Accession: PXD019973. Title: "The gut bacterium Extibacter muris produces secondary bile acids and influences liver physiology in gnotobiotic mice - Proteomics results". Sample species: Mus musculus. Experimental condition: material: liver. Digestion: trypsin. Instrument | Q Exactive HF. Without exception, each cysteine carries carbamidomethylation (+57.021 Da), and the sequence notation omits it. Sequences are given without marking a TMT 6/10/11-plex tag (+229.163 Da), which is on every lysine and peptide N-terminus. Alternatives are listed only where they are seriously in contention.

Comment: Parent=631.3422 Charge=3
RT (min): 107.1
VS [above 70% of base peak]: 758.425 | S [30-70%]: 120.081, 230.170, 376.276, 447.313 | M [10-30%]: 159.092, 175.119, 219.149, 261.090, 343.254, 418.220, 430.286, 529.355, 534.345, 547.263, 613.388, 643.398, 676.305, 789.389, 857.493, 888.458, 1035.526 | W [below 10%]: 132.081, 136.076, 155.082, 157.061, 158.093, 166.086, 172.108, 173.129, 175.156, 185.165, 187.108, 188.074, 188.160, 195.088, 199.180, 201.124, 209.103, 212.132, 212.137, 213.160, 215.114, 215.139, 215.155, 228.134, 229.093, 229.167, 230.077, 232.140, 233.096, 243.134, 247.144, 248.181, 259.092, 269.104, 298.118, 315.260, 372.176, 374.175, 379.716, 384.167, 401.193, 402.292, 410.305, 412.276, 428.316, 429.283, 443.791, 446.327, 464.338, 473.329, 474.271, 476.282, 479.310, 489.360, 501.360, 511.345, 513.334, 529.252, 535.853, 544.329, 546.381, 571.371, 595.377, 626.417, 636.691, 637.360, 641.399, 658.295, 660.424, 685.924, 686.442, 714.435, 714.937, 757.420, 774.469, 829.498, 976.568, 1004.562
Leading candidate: LSVNDVFVIEEWGR, probability 0.99
Modified residues: only the fixed ones; Molecular formula: C84[13C]4H135N20[15N]O25; Precursor mass error: +0.3 ppm; Intensity explained: 64%; Source protein: Peroxiredoxin-5, mitochondrial (Prdx5, P99029); Protein positions: 122-135; Peptide ends: one end was not made by the enzyme; Order taken from the database: none
Identified fragments: 175.119 [y1]; 232.140 [y2]; 418.220 [y3]; 547.263 [y4]; 676.305 [y5]; 789.389 [y6]; 888.458 [y7]; 1035.526 [y8]; 343.254 [b1]; 430.286 [b2]; 529.355 [b3]; 643.398 [b4]; 758.425 [b5]; 857.493 [b6]; 1004.562 [b7]; 158.093 [y1-NH3]; 215.114 [y2-NH3]; 401.193 [y3-NH3]; 529.252 [y4-H2O]; 658.295 [y5-H2O]; 412.276 [b2-H2O]; 511.345 [b3-H2O]; 315.260 [a1]; 402.292 [a2]; 501.360 [a3]; 829.498 [a6]; 976.568 [a7]; 185.165 [int(VI-CO)]; 187.108 [int(SV)]; 213.160 [int(VI)]; 215.139 [int(IE-CO)]; 219.149 [int(VF-CO)]; 230.077 [int(ND)]; 243.134 [int(IE)]; 247.144 [int(VF)]; 259.092 [int(EE)]; 372.176 [int(IEE)]; 120.081 [F immonium]; 159.092 [W immonium]; 230.170 [tag ion]